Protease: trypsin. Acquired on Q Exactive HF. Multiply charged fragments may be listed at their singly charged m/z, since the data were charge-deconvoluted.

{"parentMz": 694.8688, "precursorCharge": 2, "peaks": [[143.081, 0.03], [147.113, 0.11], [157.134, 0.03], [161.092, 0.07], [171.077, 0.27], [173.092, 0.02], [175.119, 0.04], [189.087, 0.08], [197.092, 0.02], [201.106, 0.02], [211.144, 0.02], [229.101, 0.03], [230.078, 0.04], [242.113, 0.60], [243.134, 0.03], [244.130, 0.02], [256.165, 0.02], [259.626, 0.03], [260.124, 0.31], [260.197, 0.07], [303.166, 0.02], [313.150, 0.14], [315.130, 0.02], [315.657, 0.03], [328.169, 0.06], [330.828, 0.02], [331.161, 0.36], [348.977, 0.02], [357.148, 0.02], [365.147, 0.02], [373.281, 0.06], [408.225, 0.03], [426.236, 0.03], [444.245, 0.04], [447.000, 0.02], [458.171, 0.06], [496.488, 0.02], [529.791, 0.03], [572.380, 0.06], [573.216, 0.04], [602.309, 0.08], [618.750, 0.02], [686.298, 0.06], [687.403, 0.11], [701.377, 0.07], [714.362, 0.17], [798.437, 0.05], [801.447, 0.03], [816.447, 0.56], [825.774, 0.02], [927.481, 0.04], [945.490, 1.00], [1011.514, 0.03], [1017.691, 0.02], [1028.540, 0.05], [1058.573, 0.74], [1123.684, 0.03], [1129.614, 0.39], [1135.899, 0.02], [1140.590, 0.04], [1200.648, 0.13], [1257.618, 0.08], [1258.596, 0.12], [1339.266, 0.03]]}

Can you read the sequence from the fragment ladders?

Precursor m/z = 694.8688, charge = 2+, neutral mass = 1387.723 Da.

Reading from the C-terminal end, the y series starts at water plus a proton (19.018):
y1 147.113: +128.095 = K
y2 260.197: +113.084 = L/I
y3 373.281: +113.084 = L/I
y5 572.380: +199.099 = a gap that may be A + Q (this step gives no order)
y6 687.403: +115.023 = D
y7 816.447: +129.044 = E
y8 945.490: +129.043 = E
y9 1058.573: +113.083 = L/I
y10 1129.614: +71.041 = A
y11 1200.648: +71.034 = A
Between the last y ion and the whole peptide (MH+): 188.08 = a gap that may be S + T (this step gives no order)

From the N-terminus, the b series, with one proton (1.007) as its origin:
b2 189.087: +188.080 = a gap that may be G + M, or S + T (this step gives no order)
b3 260.124: +71.037 = A
b4 331.161: +71.037 = A
b5 444.245: +113.084 = L/I

That gives [188.080]AALEED[199.099]LLK; these steps do not settle the rest. L stands for leucine or isoleucine, which have the same mass.

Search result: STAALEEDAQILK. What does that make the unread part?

ST accounts for the 188.080 gap (calc. 188.080).
AQ accounts for the 199.099 gap (calc. 199.096).
The peptide's calculated mass is 1387.719 Da.

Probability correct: 99%
Peaks accounted for:
| m/z | ion |
|---|---|
| 945.490 | y8 |
| 1058.573 | y9 |
| 242.113 | b3-18 |
| 816.447 | y7 |
| 1129.614 | y10 |
| 331.161 | b4 |
| 260.124 | b3 |
| 171.077 | b2-18 |
| 313.150 | b4-18 |
| 1200.648 | y11 |
| 687.403 | y6 |
| 147.113 | y1 |
| 189.087 | b2 |
| 161.092 | a2 |
| 260.197 | y2 |
| 373.281 | y3 |
| 572.380 | y5 |
| 798.437 | y7-18 |
| 927.481 | y8-18 |
| 444.245 | b5 |
| 243.134 | internal LE |
| 529.791 | y9^2 |
| 426.236 | b5-18 |
| 143.081 | internal AA |
| 244.130 | internal TAA |
| 303.166 | a4 |
| 256.165 | internal AAL |
| 315.130 | internal DAQ |
| 173.092 | internal TA |